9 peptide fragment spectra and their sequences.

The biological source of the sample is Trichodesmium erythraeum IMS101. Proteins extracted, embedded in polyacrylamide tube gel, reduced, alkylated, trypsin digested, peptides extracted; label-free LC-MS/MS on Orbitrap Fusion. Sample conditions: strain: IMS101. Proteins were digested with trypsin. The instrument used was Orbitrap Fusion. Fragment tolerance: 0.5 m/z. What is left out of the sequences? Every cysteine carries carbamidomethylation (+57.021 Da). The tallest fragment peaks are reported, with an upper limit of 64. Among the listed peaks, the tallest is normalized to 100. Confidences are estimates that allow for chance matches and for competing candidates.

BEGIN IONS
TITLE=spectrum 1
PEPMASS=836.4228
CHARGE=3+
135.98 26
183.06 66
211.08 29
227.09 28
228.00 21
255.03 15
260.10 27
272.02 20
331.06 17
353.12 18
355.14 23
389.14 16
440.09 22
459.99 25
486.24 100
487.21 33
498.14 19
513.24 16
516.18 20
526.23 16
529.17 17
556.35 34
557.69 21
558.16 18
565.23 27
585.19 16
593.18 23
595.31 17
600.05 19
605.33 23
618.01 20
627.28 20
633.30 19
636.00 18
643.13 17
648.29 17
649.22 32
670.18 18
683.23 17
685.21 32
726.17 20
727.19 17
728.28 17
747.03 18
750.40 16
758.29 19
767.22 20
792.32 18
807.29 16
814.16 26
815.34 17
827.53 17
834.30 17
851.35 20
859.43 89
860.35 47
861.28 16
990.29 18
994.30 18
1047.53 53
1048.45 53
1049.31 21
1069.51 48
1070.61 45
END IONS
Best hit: EYQGSPICGIEGFPLPLYPELK
P(correct): 0.90
Mods: only the fixed ones
Calculated mass: 2506.2454 Da
Error: +0.5 ppm
Intensity explained: 29%
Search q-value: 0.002
Protein: Glycosyl transferase, group 1 (Tery_0399, Q119F9)
Protein's organism: Trichodesmium erythraeum
Annotated peaks:
y2: 260.10
y3: 389.14
y4: 486.24
y5: 649.22
y7: 859.43
y9: 1069.51
b5: 565.23
b11++: 618.01
b7-NH3 or y13++: 758.29
Y immonium: 135.98
y4 isotope: 487.21
y7 isotope: 860.35

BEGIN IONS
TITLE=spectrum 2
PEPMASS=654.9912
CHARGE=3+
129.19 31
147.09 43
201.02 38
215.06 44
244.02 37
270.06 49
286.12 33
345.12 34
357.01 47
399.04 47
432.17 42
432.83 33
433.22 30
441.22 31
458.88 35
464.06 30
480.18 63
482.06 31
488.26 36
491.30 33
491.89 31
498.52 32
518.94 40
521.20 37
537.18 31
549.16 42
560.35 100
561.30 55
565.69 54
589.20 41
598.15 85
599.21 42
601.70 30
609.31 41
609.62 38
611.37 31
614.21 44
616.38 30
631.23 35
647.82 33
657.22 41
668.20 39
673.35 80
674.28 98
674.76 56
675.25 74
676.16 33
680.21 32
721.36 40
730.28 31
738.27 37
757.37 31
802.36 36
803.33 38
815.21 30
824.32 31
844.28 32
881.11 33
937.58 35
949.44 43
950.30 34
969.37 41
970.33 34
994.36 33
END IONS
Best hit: QMDLQPGDEFEISLGRK
P(correct): 0.90
Mods: none
Calculated mass: 1961.9517 Da
Error: +0.0 ppm
Intensity explained: 19%
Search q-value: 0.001
Protein: Transcriptional regulator AbrB (Tery_1859, Q114F9)
Protein's organism: Trichodesmium erythraeum
Annotated peaks:
y1: 147.09
y5: 560.35
y6: 673.35
y8: 949.44
y12++: 674.28
y13++: 738.27
b4: 488.26
b5: 616.38
y7 or b14++: 802.36

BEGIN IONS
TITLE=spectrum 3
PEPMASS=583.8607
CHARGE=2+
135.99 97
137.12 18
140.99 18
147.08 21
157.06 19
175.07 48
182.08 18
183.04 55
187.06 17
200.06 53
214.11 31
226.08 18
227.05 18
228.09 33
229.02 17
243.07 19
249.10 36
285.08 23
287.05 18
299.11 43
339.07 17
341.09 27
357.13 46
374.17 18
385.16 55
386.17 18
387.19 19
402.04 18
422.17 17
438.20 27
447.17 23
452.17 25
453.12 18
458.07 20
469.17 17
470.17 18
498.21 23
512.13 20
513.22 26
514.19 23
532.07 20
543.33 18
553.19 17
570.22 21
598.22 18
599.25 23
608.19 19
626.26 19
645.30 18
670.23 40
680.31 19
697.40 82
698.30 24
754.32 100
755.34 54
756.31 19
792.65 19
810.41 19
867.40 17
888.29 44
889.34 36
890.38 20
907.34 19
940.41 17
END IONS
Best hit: QVIEPILNLK
P(correct): 0.99
Mods: none
Calculated mass: 1165.7071 Da
Error: -0.2 ppm
Intensity explained: 21%
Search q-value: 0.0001
Protein: Bifunctional riboflavin kinase/FMN adenylyltransferase (Tery_1864, Q114F4)
Protein's organism: Trichodesmium erythraeum
Annotated peaks:
y1: 147.08
y3: 374.17
y6: 697.40
b2: 228.09
b3: 341.09
b4: 470.17
b6: 680.31
b8: 907.34
y2-NH3: 243.07
y4-H2O: 469.17
b4-H2O: 452.17
a2: 200.06
y6 isotope: 698.30

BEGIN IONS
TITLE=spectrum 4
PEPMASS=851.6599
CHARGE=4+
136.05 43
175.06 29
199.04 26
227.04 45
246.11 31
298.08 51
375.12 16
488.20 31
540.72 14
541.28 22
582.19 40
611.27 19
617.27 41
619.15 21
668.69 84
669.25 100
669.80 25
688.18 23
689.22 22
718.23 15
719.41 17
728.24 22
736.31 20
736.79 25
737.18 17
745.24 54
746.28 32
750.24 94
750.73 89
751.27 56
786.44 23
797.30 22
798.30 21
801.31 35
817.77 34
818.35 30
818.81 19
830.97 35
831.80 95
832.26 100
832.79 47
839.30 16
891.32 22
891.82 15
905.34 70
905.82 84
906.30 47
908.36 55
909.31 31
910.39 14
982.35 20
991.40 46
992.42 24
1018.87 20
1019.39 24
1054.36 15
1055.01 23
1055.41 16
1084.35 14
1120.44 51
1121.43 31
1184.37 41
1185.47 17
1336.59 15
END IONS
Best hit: VSTESHRPTIIDYYFPEAIEM[Oxidation]YQELEAR
P(correct): 0.99
Mods: oxidation on M21
Calculated mass: 3402.6078 Da
Error: +0.8 ppm
Intensity explained: 41%
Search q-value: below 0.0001
Protein: Chromosome segregation ATPase-like protein (Tery_1497, Q115P0)
Protein's organism: Trichodesmium erythraeum
Annotated peaks:
y1: 175.06
y2: 246.11
y3: 375.12
y4: 488.20
y5: 617.27
y6: 745.24
y7: 908.36
y8: 1055.41
y9: 1184.37
b7: 797.30
b11++: 611.27
b12: 1336.59
b12++: 669.25
b13++: 750.24
b14++: 832.26
b15++: 905.82
b17++: 1018.87
b18++: 1054.36
y6-NH3: 728.24
y7-NH3: 891.32
Y immonium: 136.05
y6 isotope: 746.28
y7 isotope: 909.31
y9 isotope: 1185.47

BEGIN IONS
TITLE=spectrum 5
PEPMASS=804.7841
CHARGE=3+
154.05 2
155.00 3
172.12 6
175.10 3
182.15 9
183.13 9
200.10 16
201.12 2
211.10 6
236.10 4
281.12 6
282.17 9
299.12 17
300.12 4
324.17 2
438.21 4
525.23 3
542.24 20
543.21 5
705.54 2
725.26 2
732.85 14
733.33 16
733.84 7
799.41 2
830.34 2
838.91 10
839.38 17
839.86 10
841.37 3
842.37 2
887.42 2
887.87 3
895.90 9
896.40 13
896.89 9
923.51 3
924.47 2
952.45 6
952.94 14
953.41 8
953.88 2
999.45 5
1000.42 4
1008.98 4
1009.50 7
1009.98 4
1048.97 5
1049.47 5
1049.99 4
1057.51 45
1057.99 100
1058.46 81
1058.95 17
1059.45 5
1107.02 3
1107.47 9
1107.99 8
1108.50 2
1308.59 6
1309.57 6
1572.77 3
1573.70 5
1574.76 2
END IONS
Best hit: QAVPLLNPDRPLVGTGLEPQAAR
P(correct): 0.99
Mods: none
Calculated mass: 2411.3285 Da
Error: +0.8 ppm
Intensity explained: 47%
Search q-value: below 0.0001
Protein: DNA-directed RNA polymerase subunit beta (rpoB, Q110H1)
Protein's organism: Trichodesmium erythraeum
Annotated peaks:
y1: 175.10
y5: 542.24
y8: 841.37
y10: 999.45
y13: 1308.59
y14++: 733.33
y16++: 839.38
y17++: 896.40
y18++: 952.94
y19++: 1008.98
y20++: 1057.99
y20+++: 705.54
y21++: 1107.47
b2: 200.10
b3: 299.12
y5-NH3: 525.23
b2-H2O: 182.15
b3-H2O: 281.12
b3-NH3: 282.17
a2: 172.12
y5 isotope: 543.21
y10 isotope: 1000.42
y13 isotope: 1309.57

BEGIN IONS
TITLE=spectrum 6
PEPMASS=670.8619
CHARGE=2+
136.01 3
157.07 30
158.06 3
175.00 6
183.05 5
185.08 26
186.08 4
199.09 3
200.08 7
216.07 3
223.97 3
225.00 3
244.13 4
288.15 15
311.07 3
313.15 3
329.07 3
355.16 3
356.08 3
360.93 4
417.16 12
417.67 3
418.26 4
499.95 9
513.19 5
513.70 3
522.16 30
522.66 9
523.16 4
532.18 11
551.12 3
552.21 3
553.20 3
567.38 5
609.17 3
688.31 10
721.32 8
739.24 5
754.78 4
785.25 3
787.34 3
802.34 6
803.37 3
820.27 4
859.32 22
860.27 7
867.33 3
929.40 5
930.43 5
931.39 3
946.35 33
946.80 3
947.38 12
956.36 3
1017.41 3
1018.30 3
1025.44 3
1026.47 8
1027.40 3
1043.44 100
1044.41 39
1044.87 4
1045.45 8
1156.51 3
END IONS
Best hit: AIIPSGNGVDELR
P(correct): 0.99
Mods: none
Calculated mass: 1339.7096 Da
Error: -0.2 ppm
Intensity explained: 67%
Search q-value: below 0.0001
Protein: Isoleucine--tRNA ligase (ileS, Q10YK7)
Protein's organism: Trichodesmium erythraeum
Annotated peaks:
y1: 175.00
y2: 288.15
y3: 417.16
y4: 532.18
y6: 688.31
y7: 802.34
y8: 859.32
y9: 946.35
y10: 1043.44
y10++: 522.16
y11: 1156.51
b2: 185.08
y7-NH3: 785.25
y9-NH3: 929.40
y10-NH3: 1026.47
a2 or y1-H2O: 157.07
y7 isotope: 803.37
y8 isotope: 860.27
y10-NH3 isotope: 1027.40
y10 isotope: 1044.41

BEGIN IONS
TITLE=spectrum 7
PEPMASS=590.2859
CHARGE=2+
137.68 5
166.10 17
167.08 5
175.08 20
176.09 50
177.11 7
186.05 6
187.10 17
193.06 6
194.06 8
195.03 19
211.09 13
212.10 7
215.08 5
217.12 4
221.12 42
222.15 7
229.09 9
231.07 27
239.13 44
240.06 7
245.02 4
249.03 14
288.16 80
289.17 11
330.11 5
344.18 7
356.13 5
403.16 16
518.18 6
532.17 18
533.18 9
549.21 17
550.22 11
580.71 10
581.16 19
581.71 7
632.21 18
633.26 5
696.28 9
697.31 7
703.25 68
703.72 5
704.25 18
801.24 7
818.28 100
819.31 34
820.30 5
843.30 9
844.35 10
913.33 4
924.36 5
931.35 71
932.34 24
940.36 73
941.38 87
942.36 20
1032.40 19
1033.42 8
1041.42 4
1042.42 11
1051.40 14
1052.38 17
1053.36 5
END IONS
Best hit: FTLDANDDIR
P(correct): 0.99
Mods: none
Calculated mass: 1178.5568 Da
Error: +0.4 ppm
Intensity explained: 48%
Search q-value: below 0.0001
Protein: Peptidase-like (Tery_1892, Q114C6)
Protein's organism: Trichodesmium erythraeum
Annotated peaks:
y1: 175.08
y2: 288.16
y3: 403.16
y4: 518.18
y5: 632.21
y6: 703.25
y7: 818.28
y8: 931.35
y9: 1032.40
b2: 249.03
y7-NH3: 801.24
y8-H2O: 913.33
b2-H2O: 231.07
b3-H2O: 344.18
a2: 221.12
prec-H2O++: 581.16
y5 isotope: 633.26
y7 isotope: 819.31
y8 isotope: 932.34
y9 isotope: 1033.42

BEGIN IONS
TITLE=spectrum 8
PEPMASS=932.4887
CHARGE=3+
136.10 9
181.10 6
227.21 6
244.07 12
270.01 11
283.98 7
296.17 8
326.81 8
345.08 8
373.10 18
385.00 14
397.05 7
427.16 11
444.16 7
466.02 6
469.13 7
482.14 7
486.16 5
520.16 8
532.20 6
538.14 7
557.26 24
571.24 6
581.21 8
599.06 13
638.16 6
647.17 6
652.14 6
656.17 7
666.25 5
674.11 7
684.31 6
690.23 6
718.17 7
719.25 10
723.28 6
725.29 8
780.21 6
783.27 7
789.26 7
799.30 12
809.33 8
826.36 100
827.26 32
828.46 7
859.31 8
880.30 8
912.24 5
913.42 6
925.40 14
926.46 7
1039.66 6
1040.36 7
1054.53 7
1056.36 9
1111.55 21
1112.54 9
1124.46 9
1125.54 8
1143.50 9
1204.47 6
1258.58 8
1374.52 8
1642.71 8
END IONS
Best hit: DQEILAELGAIPTADFGEVPGDLVGLR
P(correct): 0.99
Mods: none
Calculated mass: 2794.4389 Da
Error: +1.9 ppm
Intensity explained: 58%
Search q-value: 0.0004
Protein: OpcA protein (Tery_4316, Q10WR3)
Protein's organism: Trichodesmium erythraeum
Annotated peaks:
y3: 345.08
y4: 444.16
y5: 557.26
y8: 826.36
y9: 925.40
y10: 1054.53
y11: 1111.55
y12: 1258.58
y14++: 723.28
y16: 1642.71
b2: 244.07
b3: 373.10
b4: 486.16
b5: 599.06
b7: 799.30
b8: 912.24
b10: 1040.36
y2-H2O: 270.01
y4-NH3: 427.16
y8-NH3: 809.33
b4-NH3: 469.13
b5-H2O: 581.21
b6-H2O: 652.14
a5: 571.24
y8 isotope: 827.26
y9 isotope: 926.46
y11 isotope: 1112.54

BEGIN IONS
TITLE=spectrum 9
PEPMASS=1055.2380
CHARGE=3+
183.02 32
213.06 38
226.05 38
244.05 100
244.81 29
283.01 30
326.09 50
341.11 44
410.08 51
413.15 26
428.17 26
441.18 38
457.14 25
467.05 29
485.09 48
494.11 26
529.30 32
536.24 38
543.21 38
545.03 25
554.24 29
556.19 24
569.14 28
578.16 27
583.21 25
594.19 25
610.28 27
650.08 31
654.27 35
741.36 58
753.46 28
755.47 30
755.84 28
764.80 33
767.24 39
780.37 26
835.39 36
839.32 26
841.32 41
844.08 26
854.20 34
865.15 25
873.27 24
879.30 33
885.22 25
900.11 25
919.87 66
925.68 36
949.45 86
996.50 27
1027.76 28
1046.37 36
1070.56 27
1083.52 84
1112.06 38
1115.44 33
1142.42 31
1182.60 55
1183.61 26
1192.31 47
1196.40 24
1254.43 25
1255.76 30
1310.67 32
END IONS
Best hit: ETIPIAQGSILM[Oxidation]VQNNQQVSAGIVLAEVPK
P(correct): 0.90
Mods: oxidation on M12
Calculated mass: 3162.6958 Da
Error: -1.2 ppm
Intensity explained: 29%
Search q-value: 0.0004
Protein: DNA-directed RNA polymerase subunit beta' (rpoC2, Q110H3)
Protein's organism: Trichodesmium erythraeum
Annotated peaks:
y2: 244.05
y5: 543.21
y7: 755.47
y10: 996.50
y11: 1083.52
y12: 1182.60
y13: 1310.67
b4: 441.18
b5: 554.24
b7: 753.46
b24++: 1254.43
y2-H2O: 226.05
b5-H2O: 536.24
a4: 413.15
b3-H2O or y3-NH3: 326.09
y12 isotope: 1183.61